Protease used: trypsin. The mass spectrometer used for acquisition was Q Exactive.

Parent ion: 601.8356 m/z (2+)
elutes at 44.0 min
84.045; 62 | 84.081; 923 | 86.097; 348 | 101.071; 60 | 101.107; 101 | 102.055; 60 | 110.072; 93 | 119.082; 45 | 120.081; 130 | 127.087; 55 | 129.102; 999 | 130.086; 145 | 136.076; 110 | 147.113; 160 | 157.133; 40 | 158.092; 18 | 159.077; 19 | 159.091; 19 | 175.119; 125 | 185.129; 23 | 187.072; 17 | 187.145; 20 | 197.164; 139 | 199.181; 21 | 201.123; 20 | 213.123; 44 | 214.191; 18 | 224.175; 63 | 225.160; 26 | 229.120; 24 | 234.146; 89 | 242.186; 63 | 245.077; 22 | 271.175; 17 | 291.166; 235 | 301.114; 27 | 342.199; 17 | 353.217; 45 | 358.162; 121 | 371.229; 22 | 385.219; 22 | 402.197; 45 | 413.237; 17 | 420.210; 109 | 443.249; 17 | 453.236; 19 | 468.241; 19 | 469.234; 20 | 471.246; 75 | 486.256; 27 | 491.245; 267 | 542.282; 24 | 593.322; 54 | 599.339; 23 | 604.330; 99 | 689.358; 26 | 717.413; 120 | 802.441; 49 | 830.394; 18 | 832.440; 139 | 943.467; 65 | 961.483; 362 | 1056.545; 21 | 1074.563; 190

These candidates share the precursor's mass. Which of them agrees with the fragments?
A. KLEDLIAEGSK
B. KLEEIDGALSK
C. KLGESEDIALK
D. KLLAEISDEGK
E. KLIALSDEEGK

A fits best.

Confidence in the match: very strong
Peaks accounted for: 147.113: y1 | 234.146: y2 | 291.166: y3 | 420.210: y4 | 491.245: y5 | 604.330: y6 | 717.413: y7 | 832.440: y8 | 961.483: y9 | 1074.563: y10 | 242.186: b2 | 371.229: b3 | 486.256: b4 | 599.339: b5 | 129.102: y1-H2O | 130.086: y1-NH3 | 402.197: y4-H2O | 943.467: y9-H2O | 224.175: b2-H2O | 225.160: b2-NH3 | 353.217: b3-H2O | 468.241: b4-H2O | 469.234: b4-NH3 | 101.107: a1 | 214.191: a2 | 593.322: prec-NH3^2 | 157.133: int(IA-CO) | 159.077: int(EG-CO) | 185.129: int(IA) | 187.072: int(EG) | 201.123: int(DL-CO) | 229.120: int(DL) | 245.077: int(ED) | 342.199: int(DLI) | 358.162: int(LED) | 413.237: int(DLIA) | 471.246: int(LEDL) | 84.045: E-H2O immonium | 84.081: K-NH3 immonium | 86.097: L/I immonium | 102.055: E immonium